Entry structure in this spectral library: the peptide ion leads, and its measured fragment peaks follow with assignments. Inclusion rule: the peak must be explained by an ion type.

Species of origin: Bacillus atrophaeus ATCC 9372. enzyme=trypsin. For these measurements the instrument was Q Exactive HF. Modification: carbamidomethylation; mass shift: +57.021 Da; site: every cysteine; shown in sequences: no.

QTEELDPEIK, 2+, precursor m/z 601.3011
84.045;15 E-H2O immonium
84.081;15 K-NH3 immonium
86.097;61 L/I immonium
101.071;7 a1
102.055;22 E immonium
129.102;24 y1-H2O
130.086;10 y1-NH3
147.113;22 y1
202.119;4 a2
212.103;12 b2-H2O
213.086;11 b2-NH3
227.102;13 internal PE
230.113;5 b2
241.082;8 internal EE-H2O
242.185;3 y2-H2O
259.092;10 internal EE
260.197;30 y2
340.187;9 internal PEI
341.144;6 b3-H2O
342.130;15 b3-NH3
389.240;4 y3
470.189;8 b4-H2O
471.170;7 b4-NH3
486.292;100 y4
583.273;5 b5-H2O
592.294;17 parent-H2O^2
592.788;13 parent-NH3^2
698.299;35 b6-H2O
714.406;10 y6
825.437;4 y7-H2O
843.440;10 y7
924.389;9 b8-H2O
925.380;4 b8-NH3
972.483;12 y8
Confidence in the match: secure, 99%

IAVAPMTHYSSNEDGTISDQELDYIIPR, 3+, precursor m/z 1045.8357
242.150;8 internal AVA
255.145;7 y2-NH3
258.108;4 internal QE
272.171;100 y2
284.197;37 b3
327.238;5 a4
355.233;17 b4
385.255;56 y3
498.340;17 y4
661.403;41 y5
776.430;30 y6
828.872;10 b16-H2O^2
889.511;33 y7
984.484;6 b9
1018.561;24 y8
1071.514;7 b10
1129.600;10 y9-NH3
1146.618;21 y9
1158.543;6 b11
1254.582;21 b12-H2O
1261.645;24 y10
1330.652;5 y11-H2O
1331.633;6 y11-NH3
1348.673;92 y11
1382.618;6 y24-NH3^2
1391.161;9 y24^2
1401.636;8 b13
1461.753;17 y12
1516.682;9 b14
1573.670;5 b15
1619.796;7 y14
1656.717;8 b16-H2O
1674.744;9 b16
1787.817;9 b17
Confidence in the match: secure, 99%